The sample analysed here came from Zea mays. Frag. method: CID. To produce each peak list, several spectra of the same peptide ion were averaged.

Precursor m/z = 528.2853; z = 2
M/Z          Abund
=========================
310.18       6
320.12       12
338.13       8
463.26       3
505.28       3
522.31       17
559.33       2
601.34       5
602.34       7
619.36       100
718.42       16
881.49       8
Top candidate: SSYVPPHLR [high, 99%]
Modified residues: none
Molecular formula: C48H74N14O13
Theoretical neutral mass: 1054.5560 Da
Bond coverage: 4 of 8
Fragment matches: 522.31 is y(4); 619.36 is y(5); 310.18 is y(5)++; 718.42 is y(6); 881.49 is y(7); 338.13 is b(3); 505.28 is y(4)-NH3; 602.34 is y(5)-NH3; 320.12 is b(3)-H2O